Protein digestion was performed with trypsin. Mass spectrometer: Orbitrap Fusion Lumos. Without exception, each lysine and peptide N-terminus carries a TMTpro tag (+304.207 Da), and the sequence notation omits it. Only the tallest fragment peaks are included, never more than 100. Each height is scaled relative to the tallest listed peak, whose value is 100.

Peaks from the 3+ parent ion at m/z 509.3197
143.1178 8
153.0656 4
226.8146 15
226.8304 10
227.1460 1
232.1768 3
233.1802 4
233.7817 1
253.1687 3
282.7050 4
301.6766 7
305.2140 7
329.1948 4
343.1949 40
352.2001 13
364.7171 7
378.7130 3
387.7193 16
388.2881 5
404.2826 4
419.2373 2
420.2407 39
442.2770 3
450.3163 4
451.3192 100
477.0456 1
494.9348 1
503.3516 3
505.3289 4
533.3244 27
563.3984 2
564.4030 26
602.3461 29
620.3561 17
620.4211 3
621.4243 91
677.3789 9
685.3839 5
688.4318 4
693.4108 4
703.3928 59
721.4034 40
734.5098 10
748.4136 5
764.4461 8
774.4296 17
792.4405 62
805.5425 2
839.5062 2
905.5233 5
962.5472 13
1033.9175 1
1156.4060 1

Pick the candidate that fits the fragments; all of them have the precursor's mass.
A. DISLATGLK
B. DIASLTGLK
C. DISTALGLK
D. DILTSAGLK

Answer: C
Matches (b and y ions) = 9 for A, 8 for B, 13 for C and 8 for D.

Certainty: very strong, 99%
Peak annotations:
| m/z | ion |
|---|---|
| 451.3192 | y1 |
| 564.4030 | y2 |
| 282.7050 | y2²⁺ |
| 621.4243 | y3 |
| 734.5098 | y4 |
| 805.5425 | y5 |
| 420.2407 | b1 |
| 533.3244 | b2 |
| 620.3561 | b3 |
| 721.4034 | b4 |
| 792.4405 | b5 |
| 905.5233 | b6 |
| 962.5472 | b7 |
| 602.3461 | b3-H2O |
| 703.3928 | b4-H2O |
| 774.4296 | b5-H2O |
| 505.3289 | a2 |
| 693.4108 | a4 |
| 764.4461 | a5 |
| 343.1949 | TALG internal |
| 305.2140 | tag ion |
Further peaks fit a co-eluting peptide: VVGQLGQVLGPR (3+), giving y3 329.1948, y4 442.2770, b2 503.3516, b4 688.4318, y8 839.5062